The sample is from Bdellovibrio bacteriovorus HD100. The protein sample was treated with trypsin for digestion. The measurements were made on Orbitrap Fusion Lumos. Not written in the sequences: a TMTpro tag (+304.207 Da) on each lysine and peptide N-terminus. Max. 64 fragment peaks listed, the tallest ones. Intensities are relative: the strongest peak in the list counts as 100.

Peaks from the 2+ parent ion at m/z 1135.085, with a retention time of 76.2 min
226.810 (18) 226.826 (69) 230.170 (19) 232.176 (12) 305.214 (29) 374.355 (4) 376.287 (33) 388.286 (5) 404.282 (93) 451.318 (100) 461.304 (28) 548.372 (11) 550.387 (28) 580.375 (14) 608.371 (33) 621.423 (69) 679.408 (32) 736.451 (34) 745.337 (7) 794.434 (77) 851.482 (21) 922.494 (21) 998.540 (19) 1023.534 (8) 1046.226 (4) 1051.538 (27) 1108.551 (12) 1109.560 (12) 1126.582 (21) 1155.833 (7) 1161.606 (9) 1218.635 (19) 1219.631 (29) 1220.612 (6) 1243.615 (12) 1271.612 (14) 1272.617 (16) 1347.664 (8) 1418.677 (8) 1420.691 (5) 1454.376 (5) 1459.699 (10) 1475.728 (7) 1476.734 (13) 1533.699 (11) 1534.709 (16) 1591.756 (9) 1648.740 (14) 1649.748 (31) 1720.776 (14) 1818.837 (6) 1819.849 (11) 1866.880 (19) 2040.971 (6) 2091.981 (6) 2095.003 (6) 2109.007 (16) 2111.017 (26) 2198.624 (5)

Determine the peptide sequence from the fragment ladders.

The precursor at m/z 1135.085, charge 2+, has a neutral mass of 2268.155 Da.

Reading from the C-terminal end, the y series starts at water plus a proton (19.018):
y1 451.318: +432.300 = K(+304.21)
y2 550.387: +99.069 = V
y3 621.423: +71.036 = A
y4 736.451: +115.028 = D
y5 851.482: +115.031 = D
y6 998.540: +147.058 = F
y7 1161.606: +163.066 = Y
y8 1218.635: +57.029 = G
y9 1347.664: +129.029 = E
y10 1475.728: +128.064 = Q
Delta (MH+ - last y): 793.43 = a gap (residues unknown)

The b series is read from the N-terminus and starts from a proton (1.007):
b1 404.282: +403.275 = V with the terminal +304.21
b2 461.304: +57.022 = G
b3 608.371: +147.067 = F
b4 679.408: +71.037 = A
b5 794.434: +115.026 = D
b6 922.494: +128.060 = Q
b7 1051.538: +129.044 = E
b8 1108.551: +57.013 = G
b9 1271.612: +163.061 = Y
b10 1418.677: +147.065 = F
b11 1533.699: +115.022 = D
b12 1648.740: +115.041 = D
b14 1818.837: +170.097 = maybe A + V, or G + L/I; order not shown
From the final b ion to the full peptide (MH+, water subtracted): 432.32 = K(+304.21)

Record: peptide VGFADQEGYFDDAVK, matched; mass 2268.156 Da, calculated.

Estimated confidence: near certain
Fragment ions:
whole tag	305.214
a1	376.287
b1	404.282
y1	451.318
b2	461.304
y2	550.387
a3	580.375
b3	608.371
y3	621.423
b4	679.408
y4	736.451
b5	794.434
y5	851.482
b6	922.494
y6	998.540
a7	1023.534
b7	1051.538
b8	1108.551
b8 iso1	1109.560
p-NH3(2+)	1126.582
y7	1161.606
y8	1218.635
b9	1271.612
b9 iso1	1272.617
y9	1347.664
b10	1418.677
y10	1475.728
b11	1533.699
b11 iso1	1534.709
b12	1648.740
b14	1818.837
b14 iso1	1819.849